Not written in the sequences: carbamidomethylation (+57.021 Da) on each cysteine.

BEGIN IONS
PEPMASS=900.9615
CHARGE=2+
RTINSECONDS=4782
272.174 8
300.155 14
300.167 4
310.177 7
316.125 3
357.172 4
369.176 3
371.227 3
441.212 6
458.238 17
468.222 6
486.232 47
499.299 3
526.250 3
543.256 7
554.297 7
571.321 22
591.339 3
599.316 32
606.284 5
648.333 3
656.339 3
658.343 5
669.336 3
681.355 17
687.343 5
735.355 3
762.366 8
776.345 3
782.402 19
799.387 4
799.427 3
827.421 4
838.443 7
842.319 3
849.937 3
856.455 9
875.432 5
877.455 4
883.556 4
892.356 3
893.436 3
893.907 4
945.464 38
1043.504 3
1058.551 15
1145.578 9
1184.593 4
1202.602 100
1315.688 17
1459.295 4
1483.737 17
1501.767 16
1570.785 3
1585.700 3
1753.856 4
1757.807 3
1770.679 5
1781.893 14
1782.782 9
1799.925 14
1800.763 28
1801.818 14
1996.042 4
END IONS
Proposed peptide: GLEWIGSIYTGNTVYK (prob. 99%)
Molecular formula: C84H125N19O25
Monoisotopic mass: 1799.9094 Da
Error: -0.5 ppm
Share of listed intensity explained: 62%
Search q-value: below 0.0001
Source protein: Ig-like domain-containing protein (A0A673XSX2)
Location: 42-57
Neutral mass: 1799.908 Da
Peak identities: 1202.602 y11 | 486.232 b4 | 945.464 y8 | 599.316 b5 | 571.321 a5 | 782.402 y7 | 458.238 a4 | 681.355 y6 | 1315.688 y12 | 1501.767 y13 | 1058.551 y9 | 300.155 b3 | 856.455 b8 | 1145.578 y10 | 838.443 b8-H2O | 310.177 y2 | 468.222 b4-H2O | 658.343 y12^2 | 1184.593 y11-H2O | 656.339 b6 | 371.227 IGSI internal

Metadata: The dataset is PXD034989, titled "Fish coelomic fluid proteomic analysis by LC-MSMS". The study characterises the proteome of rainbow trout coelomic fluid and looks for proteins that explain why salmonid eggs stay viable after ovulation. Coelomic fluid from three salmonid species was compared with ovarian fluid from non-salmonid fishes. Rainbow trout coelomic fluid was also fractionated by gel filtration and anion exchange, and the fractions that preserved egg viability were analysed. Peptides were generated by digestion with trypsin. The data come from timsTOF Pro.